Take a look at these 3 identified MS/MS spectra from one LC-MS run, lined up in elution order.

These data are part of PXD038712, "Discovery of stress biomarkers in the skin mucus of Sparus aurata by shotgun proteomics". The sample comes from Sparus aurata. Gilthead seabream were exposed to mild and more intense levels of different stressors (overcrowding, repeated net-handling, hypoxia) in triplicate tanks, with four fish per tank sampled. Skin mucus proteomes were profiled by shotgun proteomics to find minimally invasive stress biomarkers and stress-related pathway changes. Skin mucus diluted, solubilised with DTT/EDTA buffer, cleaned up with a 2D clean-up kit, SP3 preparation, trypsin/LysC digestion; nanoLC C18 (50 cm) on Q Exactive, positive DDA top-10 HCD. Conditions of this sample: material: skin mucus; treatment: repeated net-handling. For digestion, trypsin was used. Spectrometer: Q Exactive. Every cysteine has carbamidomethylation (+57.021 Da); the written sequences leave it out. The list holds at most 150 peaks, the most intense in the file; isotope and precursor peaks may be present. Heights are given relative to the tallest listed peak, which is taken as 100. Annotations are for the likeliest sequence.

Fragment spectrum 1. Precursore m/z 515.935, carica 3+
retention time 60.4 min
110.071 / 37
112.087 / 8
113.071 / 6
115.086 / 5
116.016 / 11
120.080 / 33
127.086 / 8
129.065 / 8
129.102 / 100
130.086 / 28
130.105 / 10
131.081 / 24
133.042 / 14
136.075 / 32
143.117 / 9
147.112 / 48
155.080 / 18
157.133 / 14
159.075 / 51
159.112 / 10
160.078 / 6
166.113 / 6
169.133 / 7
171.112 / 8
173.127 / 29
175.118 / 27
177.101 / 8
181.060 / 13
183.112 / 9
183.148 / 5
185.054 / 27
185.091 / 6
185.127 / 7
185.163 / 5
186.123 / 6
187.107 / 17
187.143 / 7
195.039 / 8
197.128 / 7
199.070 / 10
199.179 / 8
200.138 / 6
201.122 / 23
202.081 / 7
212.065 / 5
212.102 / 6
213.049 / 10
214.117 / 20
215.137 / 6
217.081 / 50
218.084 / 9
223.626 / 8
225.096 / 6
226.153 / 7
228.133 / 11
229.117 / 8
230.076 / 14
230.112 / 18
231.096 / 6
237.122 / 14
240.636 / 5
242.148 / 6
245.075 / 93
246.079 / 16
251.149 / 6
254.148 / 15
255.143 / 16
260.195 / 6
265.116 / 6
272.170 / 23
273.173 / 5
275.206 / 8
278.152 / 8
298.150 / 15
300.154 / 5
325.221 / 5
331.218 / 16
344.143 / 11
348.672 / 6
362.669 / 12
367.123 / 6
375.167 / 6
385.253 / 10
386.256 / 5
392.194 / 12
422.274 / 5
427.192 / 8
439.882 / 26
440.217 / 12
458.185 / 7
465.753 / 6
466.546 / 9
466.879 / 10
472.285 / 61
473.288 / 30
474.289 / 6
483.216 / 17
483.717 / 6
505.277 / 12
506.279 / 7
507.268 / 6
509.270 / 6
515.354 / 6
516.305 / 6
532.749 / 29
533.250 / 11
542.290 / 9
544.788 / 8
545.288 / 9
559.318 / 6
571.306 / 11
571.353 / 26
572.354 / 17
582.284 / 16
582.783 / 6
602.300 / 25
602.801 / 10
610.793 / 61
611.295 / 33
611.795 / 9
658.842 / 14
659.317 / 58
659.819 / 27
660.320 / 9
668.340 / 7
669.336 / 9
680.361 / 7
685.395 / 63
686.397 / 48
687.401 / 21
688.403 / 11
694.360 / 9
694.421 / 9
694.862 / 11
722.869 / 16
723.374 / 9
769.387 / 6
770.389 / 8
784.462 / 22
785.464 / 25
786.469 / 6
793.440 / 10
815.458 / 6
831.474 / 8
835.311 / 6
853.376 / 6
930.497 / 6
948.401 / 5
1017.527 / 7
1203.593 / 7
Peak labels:
y1+ 147.112
y2+ 275.206
y3+ 422.274
y5+ 680.361
y6+ 793.440
y7+ 930.497
y7++ 465.753
y8+ 1017.527
y8++ 509.270
y9++ 544.788
y10+ 1203.593
y10++ 602.300
y11++ 658.842
y12++ 694.360
y13++ 722.869
b2+ 159.075
b3+ 230.112
y1-H2O+ 129.102
y1-NH3+ 130.086
b3-H2O+ 212.102
a2+ 131.081
internal GAL 242.148
internal ALD 300.154
imm. H 110.071
imm. F 120.080
y1-H2O+ isotope 130.105
b2+ isotope 160.078
y9++ isotope 545.288
y10++ isotope 602.801
y12++ isotope 694.862
y13++ isotope 723.374
Candidate peptides: {"TGALDASHLEEFKK": "99%"}
Share of listed intensity explained: 24%
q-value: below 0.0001
Likely interfering peptide: DEVNVSLPR, charge 2, m/z 514.77; its peaks: y1+ 175.118, b2+ 245.075, y2+ 272.170, b3+ 344.143, y3+ 385.253, b4+ 458.185, y4+ 472.285, y5+ 571.353, y6+ 685.395, y7+ 784.462

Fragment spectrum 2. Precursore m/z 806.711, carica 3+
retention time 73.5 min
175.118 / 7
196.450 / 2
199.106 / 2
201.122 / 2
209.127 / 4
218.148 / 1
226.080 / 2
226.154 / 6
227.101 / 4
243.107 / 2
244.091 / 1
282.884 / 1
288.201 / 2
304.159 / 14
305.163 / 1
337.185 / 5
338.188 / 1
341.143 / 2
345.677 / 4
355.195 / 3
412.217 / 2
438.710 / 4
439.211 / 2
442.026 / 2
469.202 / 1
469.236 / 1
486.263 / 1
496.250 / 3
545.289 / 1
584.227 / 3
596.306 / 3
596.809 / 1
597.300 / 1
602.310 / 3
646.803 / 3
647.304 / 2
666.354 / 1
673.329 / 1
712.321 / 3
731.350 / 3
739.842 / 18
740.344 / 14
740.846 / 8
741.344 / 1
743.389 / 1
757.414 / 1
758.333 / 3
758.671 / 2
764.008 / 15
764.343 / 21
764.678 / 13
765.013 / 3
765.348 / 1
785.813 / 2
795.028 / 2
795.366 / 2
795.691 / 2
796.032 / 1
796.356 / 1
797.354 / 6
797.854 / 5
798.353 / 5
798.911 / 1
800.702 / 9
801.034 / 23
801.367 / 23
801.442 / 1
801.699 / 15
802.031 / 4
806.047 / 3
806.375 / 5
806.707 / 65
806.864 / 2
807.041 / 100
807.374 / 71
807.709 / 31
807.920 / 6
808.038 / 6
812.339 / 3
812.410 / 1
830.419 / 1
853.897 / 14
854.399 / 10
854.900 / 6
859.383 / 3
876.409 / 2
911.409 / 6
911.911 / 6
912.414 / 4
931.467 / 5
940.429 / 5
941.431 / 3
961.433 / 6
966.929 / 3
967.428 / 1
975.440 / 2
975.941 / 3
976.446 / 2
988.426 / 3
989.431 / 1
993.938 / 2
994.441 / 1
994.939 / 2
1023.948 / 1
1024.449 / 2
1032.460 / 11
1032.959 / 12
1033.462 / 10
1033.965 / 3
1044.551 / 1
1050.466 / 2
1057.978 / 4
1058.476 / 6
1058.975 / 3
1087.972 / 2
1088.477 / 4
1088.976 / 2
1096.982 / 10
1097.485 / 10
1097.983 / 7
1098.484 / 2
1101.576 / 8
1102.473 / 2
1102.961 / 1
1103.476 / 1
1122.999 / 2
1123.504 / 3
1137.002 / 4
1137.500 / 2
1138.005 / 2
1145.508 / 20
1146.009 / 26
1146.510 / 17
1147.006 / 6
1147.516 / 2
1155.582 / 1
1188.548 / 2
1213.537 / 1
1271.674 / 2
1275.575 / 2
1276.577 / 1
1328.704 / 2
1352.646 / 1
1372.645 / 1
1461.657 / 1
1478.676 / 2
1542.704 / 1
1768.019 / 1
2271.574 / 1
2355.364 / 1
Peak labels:
y1+ 175.118
y2+ 304.159
y5++ 345.677
y7+ 876.409
y7++ 438.710
y11++ 646.803
y12+ 1478.676
y12++ 739.842
y13++ 797.354
y14++ 853.897
y15++ 911.409
y16++ 975.440
y17++ 1032.460
y18++ 1096.982
y19++ 1145.508
y19+++ 764.008
b2+ 226.154
b3+ 355.195
b4+ 469.236
b5+ 597.300
b6+ 712.321
b8+ 940.429
b10+ 1213.537
b13+ 1542.704
b18++ 1057.978
y7-NH3+ 859.383
y8-NH3+ 988.426
y10-NH3+ 1188.548
y11-NH3+ 1275.575
y12-NH3+ 1461.657
y16-NH3++ 966.929
y17-NH3++ 1023.948
y18-H2O++ 1087.972
y18-NH3++ 1088.477
y19-NH3++ 1137.002
b2-NH3+ 209.127
b3-H2O+ 337.185
parent-H2O+++ 800.702
parent-NH3+++ 801.034
parent+++ 806.707
internal PE-CO 199.106
internal SI 201.122
internal EN-H2O 226.080
internal PE 227.101
internal NQ 243.107
internal EN 244.091
internal PEN 341.143
internal PENQ 469.202
internal PENQD 584.227
y2+ isotope 305.163
b3-H2O+ isotope 338.188
y7++ isotope 439.211
y11++ isotope 647.304
y12++ isotope 740.344
y12++ 2nd isotope 740.846
y12++ 3rd isotope 741.344
y19+++ isotope 764.343
y19+++ 2nd isotope 764.678
y19+++ 3rd isotope 765.013
y13++ isotope 797.854
y13++ 2nd isotope 798.353
parent-NH3+++ isotope 801.367
parent-NH3+++ 2nd isotope 801.699
parent-NH3+++ 3rd isotope 802.031
parent+++ isotope 807.041
parent+++ 2nd isotope 807.374
parent+++ 3rd isotope 807.709
y14++ isotope 854.399
y14++ 2nd isotope 854.900
y15++ isotope 911.911
y15++ 2nd isotope 912.414
b8+ isotope 941.431
y16-NH3++ isotope 967.428
y16++ isotope 975.941
y16++ 2nd isotope 976.446
y8-NH3+ isotope 989.431
y17-NH3++ isotope 1024.449
y17++ isotope 1032.959
y17++ 2nd isotope 1033.462
y17++ 3rd isotope 1033.965
b18++ isotope 1058.476
b18++ 2nd isotope 1058.975
y18-NH3++ isotope 1088.976
y18++ isotope 1097.485
y18++ 2nd isotope 1097.983
y18++ 3rd isotope 1098.484
y19-NH3++ isotope 1137.500
y19-NH3++ 2nd isotope 1138.005
y19++ isotope 1146.009
y19++ 2nd isotope 1146.510
y19++ 3rd isotope 1147.006
y11-NH3+ isotope 1276.577
Candidate peptides: {"KPENQDIDWSSIEGETREER": "99%"}
Share of listed intensity explained: 86%
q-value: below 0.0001

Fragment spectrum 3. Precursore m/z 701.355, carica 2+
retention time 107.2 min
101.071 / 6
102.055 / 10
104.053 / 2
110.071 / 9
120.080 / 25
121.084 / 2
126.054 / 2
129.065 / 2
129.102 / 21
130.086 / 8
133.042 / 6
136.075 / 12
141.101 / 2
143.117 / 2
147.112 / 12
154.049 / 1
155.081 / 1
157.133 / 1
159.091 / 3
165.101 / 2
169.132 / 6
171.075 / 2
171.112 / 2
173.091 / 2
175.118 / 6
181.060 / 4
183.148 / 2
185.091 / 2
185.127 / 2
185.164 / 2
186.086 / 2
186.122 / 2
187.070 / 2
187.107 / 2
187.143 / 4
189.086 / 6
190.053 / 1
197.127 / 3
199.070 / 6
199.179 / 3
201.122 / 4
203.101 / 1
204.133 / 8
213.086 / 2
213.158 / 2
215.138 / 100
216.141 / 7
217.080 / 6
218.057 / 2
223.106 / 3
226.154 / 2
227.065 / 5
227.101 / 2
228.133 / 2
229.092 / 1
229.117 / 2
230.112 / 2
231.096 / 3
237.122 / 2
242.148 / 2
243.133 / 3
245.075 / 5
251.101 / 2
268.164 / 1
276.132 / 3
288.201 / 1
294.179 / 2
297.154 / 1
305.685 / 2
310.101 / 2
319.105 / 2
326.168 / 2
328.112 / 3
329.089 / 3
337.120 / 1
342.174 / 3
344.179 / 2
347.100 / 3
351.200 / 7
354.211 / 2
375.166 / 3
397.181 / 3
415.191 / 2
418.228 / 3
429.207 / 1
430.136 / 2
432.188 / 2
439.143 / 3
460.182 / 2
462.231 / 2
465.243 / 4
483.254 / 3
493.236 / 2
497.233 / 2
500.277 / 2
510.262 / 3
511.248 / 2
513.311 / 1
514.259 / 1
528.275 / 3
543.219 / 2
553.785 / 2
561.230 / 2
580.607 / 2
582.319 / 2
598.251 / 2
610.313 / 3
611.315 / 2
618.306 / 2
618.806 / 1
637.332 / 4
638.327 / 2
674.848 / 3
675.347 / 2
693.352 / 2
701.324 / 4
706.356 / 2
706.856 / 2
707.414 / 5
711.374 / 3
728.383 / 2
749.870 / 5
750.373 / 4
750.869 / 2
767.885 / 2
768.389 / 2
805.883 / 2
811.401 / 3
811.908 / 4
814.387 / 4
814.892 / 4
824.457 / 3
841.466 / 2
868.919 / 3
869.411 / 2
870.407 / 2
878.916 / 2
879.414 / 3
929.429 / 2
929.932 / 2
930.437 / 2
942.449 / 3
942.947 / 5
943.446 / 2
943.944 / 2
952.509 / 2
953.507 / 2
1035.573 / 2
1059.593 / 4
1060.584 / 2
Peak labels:
y2+ 215.138
y3+ 375.166
y4+ 432.188
y5+ 561.230
b2+ 171.112
b3+ 228.133
b4+ 342.174
b5+ 429.207
b6+ 528.275
b8+ 728.383
b9+ 841.466
y2-H2O+ 197.127
y5-H2O+ 543.219
b6-H2O+ 510.262
b6-NH3+ 511.248
b7-NH3+ 610.313
b10-H2O+ 952.509
a2+ 143.117
a6+ 500.277
internal GGN 229.092
internal TLE-H2O 326.168
internal EGC-H2O 329.089
internal TLE 344.179
internal EGC 347.100
internal LEGC 460.182
imm. E 102.055
imm. C(cam) 133.042
y2+ isotope 216.141
b7-NH3+ isotope 611.315
b10-H2O+ isotope 953.507
Candidate peptides: {"LGGNSVVTLEGCPV": "99%"}
Share of listed intensity explained: 32%
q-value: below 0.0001